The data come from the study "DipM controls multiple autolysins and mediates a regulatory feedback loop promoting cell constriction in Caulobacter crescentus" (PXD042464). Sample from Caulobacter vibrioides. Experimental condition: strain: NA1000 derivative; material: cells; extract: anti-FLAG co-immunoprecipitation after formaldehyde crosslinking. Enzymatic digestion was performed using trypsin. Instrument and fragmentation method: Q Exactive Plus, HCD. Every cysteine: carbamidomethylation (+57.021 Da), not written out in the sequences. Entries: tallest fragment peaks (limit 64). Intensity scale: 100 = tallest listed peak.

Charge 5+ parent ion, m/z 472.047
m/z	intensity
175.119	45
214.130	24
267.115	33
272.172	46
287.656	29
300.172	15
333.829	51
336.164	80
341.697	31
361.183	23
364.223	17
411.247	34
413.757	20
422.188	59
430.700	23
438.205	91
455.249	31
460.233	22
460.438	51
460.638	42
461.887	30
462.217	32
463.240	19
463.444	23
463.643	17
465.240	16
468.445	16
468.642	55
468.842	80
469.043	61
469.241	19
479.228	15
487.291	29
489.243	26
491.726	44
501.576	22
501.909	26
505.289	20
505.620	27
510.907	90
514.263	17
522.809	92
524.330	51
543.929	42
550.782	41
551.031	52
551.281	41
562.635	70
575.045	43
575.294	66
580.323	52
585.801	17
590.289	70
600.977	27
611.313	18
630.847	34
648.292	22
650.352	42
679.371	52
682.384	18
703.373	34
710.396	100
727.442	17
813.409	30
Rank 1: RGGREDGDRPTDAFVWIRPR (99%)
Modified residues: none | Theoretical neutral mass: 2355.1945 Da | Explained intensity: 61% | From protein: Ribonuclease E (rne, A0A0H3CAR6)
Explained peaks: 522.809 y8^2; 438.205 b12^3; 510.907 b14^3; 468.842 precursor-NH3^5+i; 336.164 b6^2; 590.289 b11-H2O^2; 562.635 y14^3; 469.043 precursor-NH3^5+2i; 422.188 b8^2; 468.642 precursor-NH3^5; 679.371 y11^2; 580.323 y9^2; 333.829 b9^3; 524.330 y4-NH3; 272.172 y2; 175.119 y1; 491.726 b9-NH3^2; 543.929 b15^3; 411.247 y3-NH3; 630.847 y10^2; 462.217 b13^3+i; 461.887 b13^3; 487.291 y7^2; 600.977 y15^3; 505.620 y12^3+i; 214.130 b2; 648.292 b12-NH3^2; 505.289 y12^3; 413.757 y6^2; 469.241 precursor-NH3^5+3i; 727.442 y5; 364.223 y5^2; 468.445 precursor-H2O^5; 300.172 int(WI)
Looks chimeric with: LERDPVITQADR, 3+, precursor 471.59. Ions: 361.183 y3; 489.243 y4; 514.263 b4; 611.313 b5; 703.373 y6